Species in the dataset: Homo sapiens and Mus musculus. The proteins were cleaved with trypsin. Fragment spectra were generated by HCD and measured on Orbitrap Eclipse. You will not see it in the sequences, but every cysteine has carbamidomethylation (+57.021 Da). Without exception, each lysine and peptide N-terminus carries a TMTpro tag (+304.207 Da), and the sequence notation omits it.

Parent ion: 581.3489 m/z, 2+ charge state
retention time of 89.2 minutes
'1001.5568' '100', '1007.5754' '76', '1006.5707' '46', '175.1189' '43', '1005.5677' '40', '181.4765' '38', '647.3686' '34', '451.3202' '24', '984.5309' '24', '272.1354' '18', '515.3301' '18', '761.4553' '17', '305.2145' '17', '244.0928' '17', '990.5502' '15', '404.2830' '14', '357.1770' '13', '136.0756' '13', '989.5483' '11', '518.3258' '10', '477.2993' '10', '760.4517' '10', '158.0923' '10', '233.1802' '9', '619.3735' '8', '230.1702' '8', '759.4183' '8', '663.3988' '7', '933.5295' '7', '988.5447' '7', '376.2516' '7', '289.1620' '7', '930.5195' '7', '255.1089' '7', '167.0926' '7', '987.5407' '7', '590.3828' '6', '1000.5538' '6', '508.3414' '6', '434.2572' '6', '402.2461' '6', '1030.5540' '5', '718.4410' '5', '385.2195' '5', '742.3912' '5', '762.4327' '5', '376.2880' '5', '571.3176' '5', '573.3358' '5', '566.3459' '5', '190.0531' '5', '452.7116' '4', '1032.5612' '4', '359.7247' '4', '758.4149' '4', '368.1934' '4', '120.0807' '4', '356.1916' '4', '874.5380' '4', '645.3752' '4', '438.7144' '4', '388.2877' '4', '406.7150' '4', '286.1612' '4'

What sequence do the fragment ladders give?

With m/z 581.3489 and charge 2+, the precursor has a neutral mass of 1160.683 Da.

From a start of water plus a proton (19.018), the y ions read from the C-terminal end:
y1 175.1189: +156.1011 = R
y2 289.1620: +114.0431 = N
y3 402.2461: +113.0841 = L/I
y4 515.3301: +113.0840 = L/I
y6 758.4149: +243.0848 = a gap that fits D + Q, or E + N, or G + W (order open)
Last y -> MH+ (whole peptide): 403.28 = V with the terminal +304.21

Starting from a proton (1.007), the b series reads from the N-terminus:
b1 404.2830: +403.2757 = V with the terminal +304.21
b2 518.3258: +114.0428 = N
b3 647.3686: +129.0428 = E
b4 760.4517: +113.0831 = L/I
MH+ minus water minus the last b ion: 383.23 = a stretch that the mass alone does not identify

Assigned peptide VNEILNR, theoretical mass 1160.684 Da. These steps cannot tell L from I.

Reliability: very high
Peaks accounted for: y1 at 175.1189, b3 at 647.3686, y2-NH3 at 272.1354, y4 at 515.3301, intact tag at 305.2145, b1 at 404.2830, NEI internal at 357.1770, b2 at 518.3258, b4 at 760.4517, y1-NH3 at 158.0923, a3 at 619.3735, y2 at 289.1620, y3 at 402.2461, y3-NH3 at 385.2195, a1 at 376.2880, y6 at 758.4149